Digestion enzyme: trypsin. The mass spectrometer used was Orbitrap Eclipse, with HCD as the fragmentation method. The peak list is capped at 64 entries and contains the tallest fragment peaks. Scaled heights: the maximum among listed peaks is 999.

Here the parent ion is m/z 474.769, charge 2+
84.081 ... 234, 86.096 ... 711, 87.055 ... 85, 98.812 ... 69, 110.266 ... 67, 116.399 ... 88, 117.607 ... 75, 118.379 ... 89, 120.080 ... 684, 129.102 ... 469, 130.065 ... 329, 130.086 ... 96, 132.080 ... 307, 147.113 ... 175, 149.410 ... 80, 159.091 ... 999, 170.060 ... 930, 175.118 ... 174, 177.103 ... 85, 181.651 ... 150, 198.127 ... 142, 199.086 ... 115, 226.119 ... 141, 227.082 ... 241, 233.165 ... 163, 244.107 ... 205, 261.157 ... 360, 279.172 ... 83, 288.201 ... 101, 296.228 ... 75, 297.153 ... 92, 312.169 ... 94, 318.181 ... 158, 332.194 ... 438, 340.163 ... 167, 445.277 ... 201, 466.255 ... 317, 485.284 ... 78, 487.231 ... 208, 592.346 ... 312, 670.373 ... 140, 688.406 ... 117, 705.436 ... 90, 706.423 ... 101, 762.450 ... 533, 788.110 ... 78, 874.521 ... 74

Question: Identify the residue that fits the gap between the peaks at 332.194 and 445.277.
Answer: Gap of 113.083 observed, consistent with residue mass 113.084 for leucine or isoleucine (L/I).

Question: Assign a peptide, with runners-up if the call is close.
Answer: WGLFIANK, probability 99%

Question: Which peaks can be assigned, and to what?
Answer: Imm-K-17 84.081, Imm-L/I 86.096, Imm-N 87.055, Imm-F 120.080, y1-18 129.102, y1-17 130.086, y1 147.113, Imm-W 159.091, b2 244.107, y2 261.157, internal-GLF 318.181, y3 332.194, y4 445.277, p-17^2 466.255, y5 592.346, b6-18 670.373, y6-17 688.406, y6 705.436, y7 762.450